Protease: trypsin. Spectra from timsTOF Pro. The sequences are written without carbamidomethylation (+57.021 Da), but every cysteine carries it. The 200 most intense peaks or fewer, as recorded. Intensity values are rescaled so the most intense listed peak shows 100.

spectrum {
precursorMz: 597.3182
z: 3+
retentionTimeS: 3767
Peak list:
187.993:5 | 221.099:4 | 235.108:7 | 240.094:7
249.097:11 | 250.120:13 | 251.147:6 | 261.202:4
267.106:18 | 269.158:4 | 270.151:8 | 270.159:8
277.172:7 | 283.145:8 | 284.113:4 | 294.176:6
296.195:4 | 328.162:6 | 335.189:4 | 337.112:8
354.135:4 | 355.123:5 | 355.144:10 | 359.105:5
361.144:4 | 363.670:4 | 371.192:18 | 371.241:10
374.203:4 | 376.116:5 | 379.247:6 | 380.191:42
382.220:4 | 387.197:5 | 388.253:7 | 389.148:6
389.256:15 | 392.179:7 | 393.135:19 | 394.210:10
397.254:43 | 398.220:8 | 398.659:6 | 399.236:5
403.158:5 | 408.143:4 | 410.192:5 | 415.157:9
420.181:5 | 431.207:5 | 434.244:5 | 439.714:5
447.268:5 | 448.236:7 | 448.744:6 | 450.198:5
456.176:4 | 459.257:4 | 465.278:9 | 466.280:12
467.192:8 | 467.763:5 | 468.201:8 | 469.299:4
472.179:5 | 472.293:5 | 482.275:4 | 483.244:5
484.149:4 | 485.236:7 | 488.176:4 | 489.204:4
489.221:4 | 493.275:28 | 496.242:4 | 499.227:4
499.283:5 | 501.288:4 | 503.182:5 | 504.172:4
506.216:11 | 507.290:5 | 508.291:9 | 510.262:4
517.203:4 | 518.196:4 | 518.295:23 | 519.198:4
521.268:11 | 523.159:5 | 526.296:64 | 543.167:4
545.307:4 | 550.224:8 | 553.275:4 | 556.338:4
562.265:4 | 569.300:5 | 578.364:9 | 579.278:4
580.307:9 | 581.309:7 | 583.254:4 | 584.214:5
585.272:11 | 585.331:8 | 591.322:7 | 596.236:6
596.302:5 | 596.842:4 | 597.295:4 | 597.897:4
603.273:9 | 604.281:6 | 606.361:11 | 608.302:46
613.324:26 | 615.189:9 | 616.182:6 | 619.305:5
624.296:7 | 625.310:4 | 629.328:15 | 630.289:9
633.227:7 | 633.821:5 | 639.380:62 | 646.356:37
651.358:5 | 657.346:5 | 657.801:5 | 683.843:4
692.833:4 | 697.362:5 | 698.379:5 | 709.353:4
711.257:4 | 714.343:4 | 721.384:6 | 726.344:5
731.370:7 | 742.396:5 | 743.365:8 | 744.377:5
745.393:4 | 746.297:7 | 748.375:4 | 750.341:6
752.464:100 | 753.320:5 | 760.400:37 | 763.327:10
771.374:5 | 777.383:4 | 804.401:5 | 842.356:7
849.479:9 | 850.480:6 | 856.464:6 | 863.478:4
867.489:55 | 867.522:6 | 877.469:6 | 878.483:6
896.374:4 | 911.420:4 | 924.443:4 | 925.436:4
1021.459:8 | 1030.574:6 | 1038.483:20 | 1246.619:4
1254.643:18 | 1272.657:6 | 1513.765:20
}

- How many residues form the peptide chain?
  Residues: 14.

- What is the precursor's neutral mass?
  Computed: 1788.933 Da. Method: (m/z − 1.00728) × 3.

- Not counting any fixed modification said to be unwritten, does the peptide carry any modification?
  No, nothing to report.

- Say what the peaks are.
  397.25 -> y3; 526.30 -> y4; 639.38 -> y5; 752.46 -> y6; 867.49 -> y7; 434.24 -> y7²⁺; 1272.66 -> y10; 389.26 -> b3; 518.30 -> b4; 646.36 -> b5; 760.40 -> b6; 1038.48 -> b8; 697.36 -> b11²⁺; 379.25 -> y3-H2O; 508.29 -> y4-H2O; 849.48 -> y7-H2O; 1254.64 -> y10-H2O; 692.83 -> y11-NH3²⁺; 371.24 -> b3-H2O; 629.33 -> b5-NH3; 742.40 -> b6-H2O; 743.37 -> b6-NH3; 1021.46 -> b8-NH3; 591.32 -> p-H2O³⁺; 249.10 -> internal EH-H2O; 267.11 -> internal EH; 371.19 -> internal LEQ; 380.19 -> internal IEH; 392.18 -> internal YDL; 485.24 -> internal LEQN; 493.28 -> internal LIEH; 499.28 -> internal KLEQ; 850.48 -> y7-H2O isotope

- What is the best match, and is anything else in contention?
    FKLEQNYDLIEHLK | near certain

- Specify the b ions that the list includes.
  b3, b4, b5, b6, b8 and b11.